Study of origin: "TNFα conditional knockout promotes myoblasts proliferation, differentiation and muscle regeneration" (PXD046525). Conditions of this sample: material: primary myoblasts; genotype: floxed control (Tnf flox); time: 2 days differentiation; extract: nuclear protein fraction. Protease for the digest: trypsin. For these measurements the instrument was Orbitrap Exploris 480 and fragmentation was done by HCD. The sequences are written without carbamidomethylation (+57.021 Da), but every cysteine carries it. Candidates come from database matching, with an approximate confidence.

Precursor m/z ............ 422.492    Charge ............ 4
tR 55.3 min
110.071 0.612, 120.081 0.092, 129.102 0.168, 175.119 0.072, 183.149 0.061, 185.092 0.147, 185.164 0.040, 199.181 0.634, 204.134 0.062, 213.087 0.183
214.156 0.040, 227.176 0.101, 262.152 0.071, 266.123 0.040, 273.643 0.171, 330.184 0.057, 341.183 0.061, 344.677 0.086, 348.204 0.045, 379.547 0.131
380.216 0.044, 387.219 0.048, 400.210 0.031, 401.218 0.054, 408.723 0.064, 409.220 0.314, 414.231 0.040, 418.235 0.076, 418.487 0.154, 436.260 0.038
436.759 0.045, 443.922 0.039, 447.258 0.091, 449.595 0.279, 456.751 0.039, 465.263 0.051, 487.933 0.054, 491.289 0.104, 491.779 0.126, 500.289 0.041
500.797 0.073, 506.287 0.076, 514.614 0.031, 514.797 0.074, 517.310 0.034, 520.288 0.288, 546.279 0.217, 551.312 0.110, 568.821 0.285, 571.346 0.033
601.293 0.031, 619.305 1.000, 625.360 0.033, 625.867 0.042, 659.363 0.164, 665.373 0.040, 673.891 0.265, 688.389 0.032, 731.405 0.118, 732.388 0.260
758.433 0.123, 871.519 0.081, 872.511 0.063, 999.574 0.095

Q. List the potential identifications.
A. KPDPLHQLVLHFSR
Certainty: confident, 99%

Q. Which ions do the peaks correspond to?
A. 110.07: immonium H | 409.22: y3 | 520.29: y13^3 | 568.82: y9^2 | 449.60: y11^3 | 673.89: y11^2 | 546.28: y4 | 213.09: int(PD) | 273.64: y4^2 | 659.36: y5 | 185.09: int(PD-CO) | 379.55: y9^3 | 491.78: y8-NH3^2 | 758.43: y6 | 731.41: y12^2 | 551.31: b5 | 491.29: y8-H2O^2 | 999.57: y8 | 120.08: immonium F | 871.52: y7 | 506.29: b9-NH3^2 | 418.24: precursor-NH3^4 | 514.80: b9^2 | 175.12: y1 | 262.15: y2 | 408.72: b7^2 | 341.18: b3 | 330.18: y5^2 | 487.93: y12^3 | 465.26: b8^2 | 348.20: int(PLH) | 625.87: y10^2 iso1 | 500.29: y8^2 | 266.12: int(HQ) | 665.37: y11-NH3^2 | 456.75: b8-NH3^2 | 436.26: y7^2 | 625.36: y10^2 | 571.35: b10^2 | 400.21: b7-NH3^2

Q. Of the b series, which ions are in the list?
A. b3, b5, b7, b8, b9 and b10.

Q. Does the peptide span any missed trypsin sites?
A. No site was missed.

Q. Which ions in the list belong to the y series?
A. y1, y2, y3, y4, y5, y6, y7, y8, y9, y10, y11, y12 and y13.